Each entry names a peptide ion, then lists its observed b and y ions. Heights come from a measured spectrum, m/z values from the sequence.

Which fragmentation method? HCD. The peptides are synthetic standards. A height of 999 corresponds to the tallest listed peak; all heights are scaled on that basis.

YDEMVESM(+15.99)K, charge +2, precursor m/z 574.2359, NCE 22
(279.098 999)[b2] (869.374 989)[y7] (609.291 839)[y5] (510.223 729)[y4] (408.140 649)[b3] (740.332 589)[y6] (984.401 400)[y8] (381.180 300)[y3]
(539.181 300)[b4] (638.249 210)[b5] (435.191 80)[y7 2+] (767.292 80)[b6] (147.113 50)[y1] (294.148 40)[y2] (492.704 30)[y8 2+] (1001.359 20)[b8]
(305.149 10)[y5 2+]

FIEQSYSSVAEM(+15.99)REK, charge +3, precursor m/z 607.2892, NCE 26
(780.354 999)[y13 2+] (715.833 180)[y12 2+] (651.803 160)[y11 2+] (261.160 140)[b2] (836.896 100)[y14 2+] (608.287 50)[y10 2+] (390.202 30)[b3] (526.756 30)[y9 2+]
(779.372 30)[y6] (708.334 20)[y5] (1052.504 20)[y9] (579.292 10)[y4] (965.472 10)[y8]

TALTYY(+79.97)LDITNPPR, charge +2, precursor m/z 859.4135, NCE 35
(369.224 999)[y3] (925.510 519)[y8] (175.119 500)[y1] (697.399 450)[y6] (173.092 420)[b2] (1168.540 410)[y9] (812.426 400)[y7] (584.315 380)[y5]
(1331.603 310)[y10] (1432.651 260)[y11] (483.267 150)[y4] (286.176 90)[b3] (387.224 90)[b4]